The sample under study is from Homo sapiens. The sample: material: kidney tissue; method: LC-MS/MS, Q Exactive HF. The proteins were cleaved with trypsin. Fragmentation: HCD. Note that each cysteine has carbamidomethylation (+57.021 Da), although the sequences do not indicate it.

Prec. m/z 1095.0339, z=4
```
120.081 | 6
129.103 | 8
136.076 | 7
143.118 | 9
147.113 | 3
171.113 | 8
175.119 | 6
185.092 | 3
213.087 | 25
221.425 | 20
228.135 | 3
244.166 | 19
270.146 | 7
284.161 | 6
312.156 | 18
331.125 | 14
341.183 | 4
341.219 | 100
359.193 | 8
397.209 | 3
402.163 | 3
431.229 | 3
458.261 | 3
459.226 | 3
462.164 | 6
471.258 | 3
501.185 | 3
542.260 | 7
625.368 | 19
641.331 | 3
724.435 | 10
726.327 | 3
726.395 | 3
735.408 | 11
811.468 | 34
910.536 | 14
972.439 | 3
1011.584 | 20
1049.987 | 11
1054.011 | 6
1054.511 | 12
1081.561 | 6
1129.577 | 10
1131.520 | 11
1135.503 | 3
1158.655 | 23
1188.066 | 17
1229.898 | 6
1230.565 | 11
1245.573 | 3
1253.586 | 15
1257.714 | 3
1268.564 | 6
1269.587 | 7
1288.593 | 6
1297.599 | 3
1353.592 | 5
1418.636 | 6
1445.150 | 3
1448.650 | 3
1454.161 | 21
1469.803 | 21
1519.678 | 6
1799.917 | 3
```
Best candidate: EKEEAQQEYLEAVTQGHGAYLMSQDAPDVFTVSVGNLPPK at M+1 [probable]
Modified residues: none | Intensity explained: 76% | Bonds covered: 18 of 39 | Protein match: Protein mono-ADP-ribosyltransferase PARP4 (PARP4, Q9UKK3) | Residues: 685-724 | Organism: Homo sapiens | Neutral mass: 4376.106 Da (M+1 peak) | Order not fixed by the main ion series: E1-Y9, L10-A12, V13-A19, S23-D25, P27-D28, G35-L37
Peak labels: 120.081 = immonium F | 129.103 = y1-H2O | 136.076 = immonium Y | 147.113 = y1 | 171.113 = y3++ | 185.092 = b3-H2O++ | 213.087 = PD internal | 228.135 = NL internal | 244.166 = y2 | 312.156 = PDV internal | 331.125 = SQD internal | 341.219 = y3 | 359.193 = a3 | 402.163 = SQDA internal | 459.226 = PDVF internal | 462.164 = MSQD internal | 625.368 = y6 | 724.435 = y7 | 726.395 = y14-H2O++ | 735.408 = y14++ | 811.468 = y8 | 910.536 = y9 | 1011.584 = y10 | 1049.987 = b19++ | 1131.520 = b20++ | 1135.503 = b9 | 1158.655 = y11 | 1188.066 = b21++ | 1230.565 = b10-H2O | 1253.586 = b22++ | 1257.714 = y12 | 1288.593 = b23-NH3++ | 1418.636 = b25++ | 1445.150 = b26-H2O++ | 1448.650 = b12 | 1454.161 = b26++ | 1469.803 = y14